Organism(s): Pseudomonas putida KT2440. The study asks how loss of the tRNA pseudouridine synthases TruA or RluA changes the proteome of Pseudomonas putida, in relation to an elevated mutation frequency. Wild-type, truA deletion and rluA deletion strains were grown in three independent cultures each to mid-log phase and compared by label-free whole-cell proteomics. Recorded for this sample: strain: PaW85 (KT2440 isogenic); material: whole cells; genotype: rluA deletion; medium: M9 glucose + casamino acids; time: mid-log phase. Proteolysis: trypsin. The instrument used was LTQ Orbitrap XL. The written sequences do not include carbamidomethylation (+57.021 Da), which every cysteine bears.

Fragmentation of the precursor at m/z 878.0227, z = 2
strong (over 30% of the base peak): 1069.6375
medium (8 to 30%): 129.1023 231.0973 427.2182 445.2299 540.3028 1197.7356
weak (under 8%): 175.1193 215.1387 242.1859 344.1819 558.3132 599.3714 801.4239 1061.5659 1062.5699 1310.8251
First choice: TELTLKPGTLTLAQLR, 90%
Mods: none
Molecular formula: C78H139N21O24
Monoisotopic mass: 1754.0302 Da
Cleavages seen: 6 of 15
Species: Pseudomonas putida
Peak assignments:
  1069.6375 y10
  427.2182 b4-H2O
  445.2299 b4
  1197.7356 y11
  231.0973 b2
  540.3028 b5-H2O
  344.1819 b3
  242.1859 LK internal
  599.3714 y11++
  558.3132 b5
  1310.8251 y12
  175.1193 y1
  215.1387 LT internal